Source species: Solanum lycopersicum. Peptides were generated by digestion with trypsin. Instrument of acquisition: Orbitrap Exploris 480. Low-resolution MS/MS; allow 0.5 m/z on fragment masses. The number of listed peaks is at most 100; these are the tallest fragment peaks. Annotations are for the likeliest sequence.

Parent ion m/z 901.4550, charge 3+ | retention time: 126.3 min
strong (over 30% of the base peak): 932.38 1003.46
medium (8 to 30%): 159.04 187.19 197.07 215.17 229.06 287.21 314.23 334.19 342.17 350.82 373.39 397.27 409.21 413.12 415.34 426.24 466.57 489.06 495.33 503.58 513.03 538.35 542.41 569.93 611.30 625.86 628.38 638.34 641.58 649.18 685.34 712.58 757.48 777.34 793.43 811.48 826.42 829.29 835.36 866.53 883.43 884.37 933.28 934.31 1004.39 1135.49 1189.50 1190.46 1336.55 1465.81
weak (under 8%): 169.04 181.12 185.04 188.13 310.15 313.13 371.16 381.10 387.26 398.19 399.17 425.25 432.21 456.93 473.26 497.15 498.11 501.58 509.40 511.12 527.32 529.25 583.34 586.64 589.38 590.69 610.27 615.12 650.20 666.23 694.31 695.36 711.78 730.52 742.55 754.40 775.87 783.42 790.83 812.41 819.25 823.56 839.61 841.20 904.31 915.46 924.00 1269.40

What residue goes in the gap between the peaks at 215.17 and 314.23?
Here the gap is 99.06, a match for valine (V) with its residue mass of 99.07.

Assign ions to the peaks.
y3: 432.21
y5: 649.18
y6: 835.36
y7: 932.38
y8: 1003.46
y9: 1189.50
y10: 1336.55
y13 2+: 839.61
b2: 215.17
b3: 314.23
b4: 413.12
b5: 542.41
b7: 730.52
b11 2+: 569.93
b14 2+: 757.48
b2-H2O: 197.07
b6-H2O: 611.30
b8-H2O: 811.48
a2: 187.19
imm W: 159.04
y5 M+1: 650.20
b8-H2O M+1: 812.41
y7 M+1: 933.28
y8 M+1: 1004.39
y9 M+1: 1190.46

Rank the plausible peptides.
TLVVESTVPVLVEFWAPWC[Carbamidomethyl]GPC[Carbamidomethyl]R
Assignment confidence: almost certain

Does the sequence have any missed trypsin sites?
None.

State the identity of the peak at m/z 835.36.
The peak at m/z 835.36 is assigned to y6, which represents the last 6 residues (WCGPCR), charge 1+.

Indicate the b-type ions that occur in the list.
b2, b3, b4, b5, b7, b11 and b14.

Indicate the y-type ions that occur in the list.
y3, y5, y6, y7, y8, y9, y10 and y13.